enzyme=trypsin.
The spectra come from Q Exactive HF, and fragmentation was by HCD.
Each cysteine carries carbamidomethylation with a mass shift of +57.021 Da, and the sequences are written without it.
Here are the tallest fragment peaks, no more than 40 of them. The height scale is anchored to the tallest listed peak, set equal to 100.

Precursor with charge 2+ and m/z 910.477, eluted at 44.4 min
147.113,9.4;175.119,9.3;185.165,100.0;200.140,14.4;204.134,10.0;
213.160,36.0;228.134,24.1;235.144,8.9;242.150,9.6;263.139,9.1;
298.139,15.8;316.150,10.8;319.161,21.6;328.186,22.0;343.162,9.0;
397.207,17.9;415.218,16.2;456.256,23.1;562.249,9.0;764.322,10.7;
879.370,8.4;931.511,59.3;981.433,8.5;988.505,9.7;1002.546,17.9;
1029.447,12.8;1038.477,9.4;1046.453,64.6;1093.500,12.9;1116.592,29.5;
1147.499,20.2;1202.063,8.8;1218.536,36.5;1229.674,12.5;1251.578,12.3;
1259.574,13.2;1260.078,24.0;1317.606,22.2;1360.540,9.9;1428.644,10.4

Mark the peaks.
[(175.119, "y1"), (456.256, "y4"), (931.511, "y9"), (1002.546, "y10"), (1116.592, "y11"), (1229.674, "y12"), (228.134, "b2"), (343.162, "b3"), (200.140, "a2")]

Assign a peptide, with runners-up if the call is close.
NLDFTLNAPAGHLPSPR
Reliability: near certain

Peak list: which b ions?
b2 and b3.

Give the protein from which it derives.
Sll1380 protein (sll1380, P74162), residues 159 to 175.

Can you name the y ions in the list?
y1, y4, y9, y10, y11 and y12.